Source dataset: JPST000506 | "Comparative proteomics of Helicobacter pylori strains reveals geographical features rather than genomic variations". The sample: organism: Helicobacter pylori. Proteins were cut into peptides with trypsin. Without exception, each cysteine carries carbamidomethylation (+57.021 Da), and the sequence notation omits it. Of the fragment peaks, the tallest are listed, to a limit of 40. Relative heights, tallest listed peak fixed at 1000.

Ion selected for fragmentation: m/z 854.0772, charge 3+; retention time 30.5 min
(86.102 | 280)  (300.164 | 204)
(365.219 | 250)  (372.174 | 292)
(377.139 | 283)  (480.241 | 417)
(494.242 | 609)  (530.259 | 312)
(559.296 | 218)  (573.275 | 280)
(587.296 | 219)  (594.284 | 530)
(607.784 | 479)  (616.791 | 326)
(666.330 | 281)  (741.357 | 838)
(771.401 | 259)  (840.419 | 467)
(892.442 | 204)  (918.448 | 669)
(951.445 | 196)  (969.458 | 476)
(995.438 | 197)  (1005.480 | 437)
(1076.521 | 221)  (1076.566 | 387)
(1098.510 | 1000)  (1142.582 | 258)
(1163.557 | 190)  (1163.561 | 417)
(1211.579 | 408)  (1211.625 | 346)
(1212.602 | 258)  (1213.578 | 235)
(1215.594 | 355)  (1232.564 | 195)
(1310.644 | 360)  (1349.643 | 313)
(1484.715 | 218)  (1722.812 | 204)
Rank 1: AQLHHAIM[Oxidation]SASSVIEEVFNDFAK - 0.95; alternatively AQLHHAIMSSSSVIEEVFNDFAK - 0.05
Different peptides fit this precursor.
PTMs: oxidation on M8; Formula: C113H174N30O36S; Precursor mass error: -12.9 ppm; Explained intensity: 70%; Backbone bonds with an ion: 14 of 22; Precursor neutral mass: 2559.210 Da; Residues whose order the peaks leave open: A1-H5, A6-M8, F21-K23
Matched peaks (best match):
365.219: y3
480.241: y4
594.284: y5
741.357: y6
840.419: y7
969.458: y8
1098.510: y9
1211.579: y10
1310.644: y11
1484.715: y13
587.296: b5
918.448: b8
1005.480: b9
1076.521: b10
1163.561: b11
1349.643: b13
951.445: y8-H2O
494.242: b9-H2O++
530.259: b10-NH3++
573.275: b11-H2O++
1232.564: b12-H2O
616.791: b12-H2O++
666.330: b13-H2O++
1163.557: b21-NH3++
372.174: internal IEE